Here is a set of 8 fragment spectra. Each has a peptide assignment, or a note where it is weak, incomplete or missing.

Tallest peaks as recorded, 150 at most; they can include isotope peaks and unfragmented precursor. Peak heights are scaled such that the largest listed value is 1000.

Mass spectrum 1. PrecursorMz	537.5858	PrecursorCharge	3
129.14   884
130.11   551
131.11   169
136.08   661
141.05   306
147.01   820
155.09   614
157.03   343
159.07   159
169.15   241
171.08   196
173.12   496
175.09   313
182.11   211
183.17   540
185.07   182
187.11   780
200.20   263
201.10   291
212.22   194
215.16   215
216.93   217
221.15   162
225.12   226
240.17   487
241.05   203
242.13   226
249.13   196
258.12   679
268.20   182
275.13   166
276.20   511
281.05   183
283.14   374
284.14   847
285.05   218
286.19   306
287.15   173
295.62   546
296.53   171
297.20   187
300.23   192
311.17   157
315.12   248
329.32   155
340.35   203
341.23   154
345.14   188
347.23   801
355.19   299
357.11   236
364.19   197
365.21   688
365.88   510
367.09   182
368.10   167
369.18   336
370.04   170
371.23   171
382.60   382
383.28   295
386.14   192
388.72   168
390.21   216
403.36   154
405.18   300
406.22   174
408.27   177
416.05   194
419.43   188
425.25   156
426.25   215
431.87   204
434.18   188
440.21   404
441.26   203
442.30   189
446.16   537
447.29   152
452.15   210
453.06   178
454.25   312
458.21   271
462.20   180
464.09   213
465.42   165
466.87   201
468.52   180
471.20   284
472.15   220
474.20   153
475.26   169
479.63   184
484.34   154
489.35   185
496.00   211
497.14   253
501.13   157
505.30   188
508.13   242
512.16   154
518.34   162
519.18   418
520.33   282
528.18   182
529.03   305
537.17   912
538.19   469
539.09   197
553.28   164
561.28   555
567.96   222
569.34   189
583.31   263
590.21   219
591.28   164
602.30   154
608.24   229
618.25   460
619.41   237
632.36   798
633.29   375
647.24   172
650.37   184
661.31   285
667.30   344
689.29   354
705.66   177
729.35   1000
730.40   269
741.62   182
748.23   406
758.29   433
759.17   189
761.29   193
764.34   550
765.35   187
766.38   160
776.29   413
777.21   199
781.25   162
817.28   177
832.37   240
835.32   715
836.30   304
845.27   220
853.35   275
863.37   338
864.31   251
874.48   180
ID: none found

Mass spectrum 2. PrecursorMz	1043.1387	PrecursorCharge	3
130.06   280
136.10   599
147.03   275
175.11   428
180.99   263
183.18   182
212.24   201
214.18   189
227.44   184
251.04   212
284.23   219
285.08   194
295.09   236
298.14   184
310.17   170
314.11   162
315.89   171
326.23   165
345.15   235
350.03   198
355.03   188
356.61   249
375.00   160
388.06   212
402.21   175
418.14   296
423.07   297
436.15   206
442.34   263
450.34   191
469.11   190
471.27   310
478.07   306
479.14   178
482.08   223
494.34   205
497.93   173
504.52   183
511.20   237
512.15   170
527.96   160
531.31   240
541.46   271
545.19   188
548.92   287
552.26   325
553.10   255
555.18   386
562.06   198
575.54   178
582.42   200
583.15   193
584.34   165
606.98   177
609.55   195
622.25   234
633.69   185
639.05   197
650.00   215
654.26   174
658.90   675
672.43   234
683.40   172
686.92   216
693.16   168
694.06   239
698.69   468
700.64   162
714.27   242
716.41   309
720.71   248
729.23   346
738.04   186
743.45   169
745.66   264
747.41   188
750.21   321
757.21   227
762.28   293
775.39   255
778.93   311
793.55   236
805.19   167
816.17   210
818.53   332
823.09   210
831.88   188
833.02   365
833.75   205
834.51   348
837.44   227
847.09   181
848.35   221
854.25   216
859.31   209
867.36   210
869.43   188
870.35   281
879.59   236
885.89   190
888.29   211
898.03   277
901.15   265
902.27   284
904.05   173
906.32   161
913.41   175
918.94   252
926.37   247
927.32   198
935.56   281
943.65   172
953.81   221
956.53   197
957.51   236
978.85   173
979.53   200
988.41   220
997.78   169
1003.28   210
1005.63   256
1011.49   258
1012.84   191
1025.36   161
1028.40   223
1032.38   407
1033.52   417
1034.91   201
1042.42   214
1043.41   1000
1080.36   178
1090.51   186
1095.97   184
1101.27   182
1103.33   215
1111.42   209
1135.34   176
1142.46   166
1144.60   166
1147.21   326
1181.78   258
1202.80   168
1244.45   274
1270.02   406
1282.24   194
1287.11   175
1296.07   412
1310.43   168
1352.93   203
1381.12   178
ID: no peptide assigned

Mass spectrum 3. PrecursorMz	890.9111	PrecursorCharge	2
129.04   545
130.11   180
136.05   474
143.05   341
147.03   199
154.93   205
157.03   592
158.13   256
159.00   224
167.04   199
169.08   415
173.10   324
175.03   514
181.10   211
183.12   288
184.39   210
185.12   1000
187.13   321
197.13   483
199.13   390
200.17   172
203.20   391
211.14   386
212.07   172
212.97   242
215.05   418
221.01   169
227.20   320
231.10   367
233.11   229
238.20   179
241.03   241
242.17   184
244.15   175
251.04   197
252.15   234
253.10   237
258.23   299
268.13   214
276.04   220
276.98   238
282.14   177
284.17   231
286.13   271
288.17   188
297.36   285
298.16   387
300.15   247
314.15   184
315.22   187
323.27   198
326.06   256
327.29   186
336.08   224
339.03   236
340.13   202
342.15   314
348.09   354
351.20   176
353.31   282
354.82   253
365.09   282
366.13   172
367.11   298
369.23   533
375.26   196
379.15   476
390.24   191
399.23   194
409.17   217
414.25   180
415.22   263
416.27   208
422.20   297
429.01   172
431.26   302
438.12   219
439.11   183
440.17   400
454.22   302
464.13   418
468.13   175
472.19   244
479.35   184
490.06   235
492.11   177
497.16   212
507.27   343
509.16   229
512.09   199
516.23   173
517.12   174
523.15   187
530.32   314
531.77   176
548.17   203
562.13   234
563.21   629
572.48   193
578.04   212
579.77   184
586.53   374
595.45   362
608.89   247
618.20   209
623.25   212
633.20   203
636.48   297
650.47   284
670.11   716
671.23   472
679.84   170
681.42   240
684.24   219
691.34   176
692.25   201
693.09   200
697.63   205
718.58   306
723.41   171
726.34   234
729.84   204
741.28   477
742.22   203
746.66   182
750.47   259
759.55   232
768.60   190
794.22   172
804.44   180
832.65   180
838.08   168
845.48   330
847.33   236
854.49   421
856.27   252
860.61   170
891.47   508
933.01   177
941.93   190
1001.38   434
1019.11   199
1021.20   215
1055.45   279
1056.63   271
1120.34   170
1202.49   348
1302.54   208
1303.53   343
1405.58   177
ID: LALT[Phospho]TAEFLAYQCEK
ID confidence: 75%
Runners-up: LALTT[Phospho]AEFLAYQCEK - 20%
Too few site-determining ions to place the modification firmly.
Peak annotations (top candidate): 129.04 y1-H2O, 136.05 Imm-Y, 147.03 y1, 157.03 a2, 167.04 b2-H2O, 185.12 b2, 276.04 y2, 298.16 b3, 379.15 y3, 507.27 y4, 562.13 b5-H2O, 623.25 a6, 633.20 b6-H2O, 670.11 y5, 741.28 y6, 742.22 y6 isotope, 854.49 y7, 1001.38 y8, 1302.54 y11

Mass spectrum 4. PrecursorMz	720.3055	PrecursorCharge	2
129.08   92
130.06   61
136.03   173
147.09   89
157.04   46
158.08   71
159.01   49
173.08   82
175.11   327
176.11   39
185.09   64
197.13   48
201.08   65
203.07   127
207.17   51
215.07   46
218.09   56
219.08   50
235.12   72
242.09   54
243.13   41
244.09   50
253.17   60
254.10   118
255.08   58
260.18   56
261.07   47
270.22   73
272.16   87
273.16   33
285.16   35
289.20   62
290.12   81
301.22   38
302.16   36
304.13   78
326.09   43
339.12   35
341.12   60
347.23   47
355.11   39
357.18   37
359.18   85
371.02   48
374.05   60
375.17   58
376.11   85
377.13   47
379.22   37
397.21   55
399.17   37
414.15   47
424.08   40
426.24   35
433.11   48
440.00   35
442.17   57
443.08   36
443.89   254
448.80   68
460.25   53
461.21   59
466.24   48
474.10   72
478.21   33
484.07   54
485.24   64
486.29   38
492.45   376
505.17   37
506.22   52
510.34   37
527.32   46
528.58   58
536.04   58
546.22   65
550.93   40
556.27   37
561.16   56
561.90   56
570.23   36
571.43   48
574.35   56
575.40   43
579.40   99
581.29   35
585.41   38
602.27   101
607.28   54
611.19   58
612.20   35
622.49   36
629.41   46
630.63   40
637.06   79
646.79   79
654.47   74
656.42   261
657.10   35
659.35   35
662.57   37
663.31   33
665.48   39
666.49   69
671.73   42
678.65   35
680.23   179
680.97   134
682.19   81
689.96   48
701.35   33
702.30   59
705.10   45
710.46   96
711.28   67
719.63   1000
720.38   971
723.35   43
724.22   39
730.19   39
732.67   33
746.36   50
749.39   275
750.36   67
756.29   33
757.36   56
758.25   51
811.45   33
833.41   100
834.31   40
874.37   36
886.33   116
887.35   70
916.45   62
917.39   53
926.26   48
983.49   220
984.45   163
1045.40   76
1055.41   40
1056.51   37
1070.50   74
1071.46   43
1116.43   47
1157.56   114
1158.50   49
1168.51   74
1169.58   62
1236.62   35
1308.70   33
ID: CVSS[Phospho]PHFQVAER
ID confidence: 85%
Runners-up: CVS[Phospho]SPHFQVAER - 15%
Too few site-determining ions to place the modification firmly.
Calculated monoisotopic mass: 1438.6065 Da
Error: -6.9 ppm
Residues the ladder does not order: C1-V2, Q8-A10, E11-R12
Peak annotations (top candidate): 158.08 y1-NH3, 175.11 y1 or a2, 185.09 b2-H2O, 203.07 b2, 272.16 b3-H2O, 290.12 b3, 304.13 y2, 357.18 y3-H2O, 359.18 b4-H3PO4, 443.89 y7++, 492.45 y8++, 602.27 y5, 749.39 y6, 750.36 y6 isotope, 886.33 y7, 887.35 y7 isotope, 983.49 y8, 984.45 y8 isotope

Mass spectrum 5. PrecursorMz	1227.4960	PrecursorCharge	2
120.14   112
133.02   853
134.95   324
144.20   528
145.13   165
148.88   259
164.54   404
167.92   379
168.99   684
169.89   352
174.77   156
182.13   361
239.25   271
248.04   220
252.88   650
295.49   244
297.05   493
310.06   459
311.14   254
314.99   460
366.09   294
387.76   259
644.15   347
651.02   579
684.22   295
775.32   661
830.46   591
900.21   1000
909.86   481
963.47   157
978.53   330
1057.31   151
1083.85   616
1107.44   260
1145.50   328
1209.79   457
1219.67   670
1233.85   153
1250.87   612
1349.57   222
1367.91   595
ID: no reliable match

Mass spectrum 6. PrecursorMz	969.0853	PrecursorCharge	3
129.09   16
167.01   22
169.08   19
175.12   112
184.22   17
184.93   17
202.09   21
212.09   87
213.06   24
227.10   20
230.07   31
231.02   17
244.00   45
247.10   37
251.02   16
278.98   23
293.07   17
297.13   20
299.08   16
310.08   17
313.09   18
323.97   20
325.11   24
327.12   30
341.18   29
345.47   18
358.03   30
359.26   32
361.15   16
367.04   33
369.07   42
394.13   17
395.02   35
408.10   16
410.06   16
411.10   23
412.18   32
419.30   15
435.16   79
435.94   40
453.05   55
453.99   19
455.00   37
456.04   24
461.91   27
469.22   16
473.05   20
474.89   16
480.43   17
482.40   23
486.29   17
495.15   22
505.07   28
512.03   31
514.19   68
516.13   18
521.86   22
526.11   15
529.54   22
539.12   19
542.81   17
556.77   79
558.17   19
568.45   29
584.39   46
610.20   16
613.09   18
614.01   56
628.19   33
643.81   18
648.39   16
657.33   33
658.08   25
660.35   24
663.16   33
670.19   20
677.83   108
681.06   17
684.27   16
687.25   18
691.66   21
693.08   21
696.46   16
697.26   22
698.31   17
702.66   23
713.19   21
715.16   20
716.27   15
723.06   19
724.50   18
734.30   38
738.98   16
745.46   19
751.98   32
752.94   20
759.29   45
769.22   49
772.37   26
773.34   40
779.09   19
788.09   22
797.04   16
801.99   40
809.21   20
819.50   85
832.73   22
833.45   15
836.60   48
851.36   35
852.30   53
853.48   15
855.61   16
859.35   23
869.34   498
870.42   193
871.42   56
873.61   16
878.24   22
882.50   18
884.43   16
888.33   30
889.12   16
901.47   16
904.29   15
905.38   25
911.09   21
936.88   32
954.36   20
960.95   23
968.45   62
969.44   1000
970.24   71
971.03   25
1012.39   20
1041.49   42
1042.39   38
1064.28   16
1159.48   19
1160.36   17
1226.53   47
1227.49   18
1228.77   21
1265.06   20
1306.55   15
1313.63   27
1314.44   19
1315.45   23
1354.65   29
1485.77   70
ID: unidentified

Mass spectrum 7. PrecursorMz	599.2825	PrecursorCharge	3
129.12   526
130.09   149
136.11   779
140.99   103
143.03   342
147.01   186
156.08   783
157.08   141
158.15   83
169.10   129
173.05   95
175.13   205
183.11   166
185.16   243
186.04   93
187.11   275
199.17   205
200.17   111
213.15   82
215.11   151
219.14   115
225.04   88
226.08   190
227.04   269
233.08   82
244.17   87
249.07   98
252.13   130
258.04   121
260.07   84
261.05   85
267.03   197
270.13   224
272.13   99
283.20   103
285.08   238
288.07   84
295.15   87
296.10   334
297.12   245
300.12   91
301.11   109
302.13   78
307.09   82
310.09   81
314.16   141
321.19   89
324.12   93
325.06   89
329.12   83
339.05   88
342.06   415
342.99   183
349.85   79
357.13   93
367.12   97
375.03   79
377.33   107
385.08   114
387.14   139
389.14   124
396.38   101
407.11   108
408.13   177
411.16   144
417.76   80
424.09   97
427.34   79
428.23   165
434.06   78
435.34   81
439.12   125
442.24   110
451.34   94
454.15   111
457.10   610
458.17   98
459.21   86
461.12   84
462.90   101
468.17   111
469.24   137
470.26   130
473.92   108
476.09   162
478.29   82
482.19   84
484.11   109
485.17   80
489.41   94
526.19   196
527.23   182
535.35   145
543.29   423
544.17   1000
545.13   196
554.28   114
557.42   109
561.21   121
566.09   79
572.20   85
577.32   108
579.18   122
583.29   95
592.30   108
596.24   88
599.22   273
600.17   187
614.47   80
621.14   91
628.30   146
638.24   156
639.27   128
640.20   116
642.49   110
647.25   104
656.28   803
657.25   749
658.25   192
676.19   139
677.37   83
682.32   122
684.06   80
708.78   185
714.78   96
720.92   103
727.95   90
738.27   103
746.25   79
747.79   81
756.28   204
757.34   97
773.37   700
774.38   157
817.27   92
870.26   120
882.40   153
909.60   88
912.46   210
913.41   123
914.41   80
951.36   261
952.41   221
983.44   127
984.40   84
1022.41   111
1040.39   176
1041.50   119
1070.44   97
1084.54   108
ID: KRPTGSFS[Phospho]FT[Phospho]PAPLK picked at isotope +2
ID confidence: 50%
Peak annotations: 129.12 y1-H2O, 143.03 b2++, 147.01 y1, 260.07 y2, 285.08 b2, 357.13 y3, 427.34 y7++, 428.23 y4, 566.09 p-H3PO4+++, 656.28 y11++, 684.06 b11++, 746.25 y13-H2O++

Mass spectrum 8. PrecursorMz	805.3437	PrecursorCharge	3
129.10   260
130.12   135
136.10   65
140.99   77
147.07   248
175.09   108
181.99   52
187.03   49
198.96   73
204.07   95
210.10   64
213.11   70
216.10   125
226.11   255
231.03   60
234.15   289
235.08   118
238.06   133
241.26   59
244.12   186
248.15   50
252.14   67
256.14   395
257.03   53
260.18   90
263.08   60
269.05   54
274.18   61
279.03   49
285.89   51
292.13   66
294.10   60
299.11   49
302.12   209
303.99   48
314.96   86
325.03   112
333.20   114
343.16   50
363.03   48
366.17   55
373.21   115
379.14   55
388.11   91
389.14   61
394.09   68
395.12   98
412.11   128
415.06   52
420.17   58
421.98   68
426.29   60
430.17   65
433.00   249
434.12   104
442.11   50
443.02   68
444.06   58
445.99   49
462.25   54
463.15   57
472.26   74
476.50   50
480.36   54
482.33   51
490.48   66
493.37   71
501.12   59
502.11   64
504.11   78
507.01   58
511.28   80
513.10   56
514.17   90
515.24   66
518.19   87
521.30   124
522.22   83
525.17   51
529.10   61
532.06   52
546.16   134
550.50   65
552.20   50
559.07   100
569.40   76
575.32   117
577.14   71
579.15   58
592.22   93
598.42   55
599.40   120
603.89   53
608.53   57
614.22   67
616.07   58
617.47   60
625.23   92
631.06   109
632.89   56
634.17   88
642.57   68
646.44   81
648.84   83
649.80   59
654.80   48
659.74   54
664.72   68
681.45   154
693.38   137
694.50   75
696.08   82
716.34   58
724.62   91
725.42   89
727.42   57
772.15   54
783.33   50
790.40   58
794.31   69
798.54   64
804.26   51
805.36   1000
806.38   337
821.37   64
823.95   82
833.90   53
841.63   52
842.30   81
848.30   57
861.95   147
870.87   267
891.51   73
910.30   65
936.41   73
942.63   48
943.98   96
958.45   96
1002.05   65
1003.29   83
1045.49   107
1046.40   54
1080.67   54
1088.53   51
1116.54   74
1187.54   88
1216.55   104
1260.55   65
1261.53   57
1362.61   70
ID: SSS[Phospho]ADFGSFSTSQSHQTASTVSK
ID confidence: 70%
Runners-up: SS[Phospho]SADFGSFSTSQSHQTASTVSK - 15%; S[Phospho]SSADFGSFSTSQSHQTASTVSK - 10%
Too few site-determining ions to place the modification firmly.
Peak annotations (top candidate): 129.10 y1-H2O, 147.07 y1, 175.09 b2, 234.15 y2, 244.12 b3-H3PO4, 333.20 y3, 395.12 b4-H2O, 430.17 b5-H3PO4, 521.30 y5, 631.06 y12++, 681.45 y13++, 693.38 y7, 694.50 y7 isotope, 798.54 y15++, 821.37 y8, 870.87 y17++, 943.98 y18++, 958.45 y9, 1045.49 y10, 1046.40 y10 isotope, 1260.55 y12, 1261.53 y12 isotope

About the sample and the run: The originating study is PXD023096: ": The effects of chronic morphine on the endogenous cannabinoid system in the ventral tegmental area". The sample was obtained from Rattus norvegicus. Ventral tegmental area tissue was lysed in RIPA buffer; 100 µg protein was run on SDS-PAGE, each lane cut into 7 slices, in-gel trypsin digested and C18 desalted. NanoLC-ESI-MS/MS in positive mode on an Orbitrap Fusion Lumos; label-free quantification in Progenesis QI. The spectra were recorded on Orbitrap Fusion Lumos. Fragment masses are of low resolution, good to about 0.5 m/z.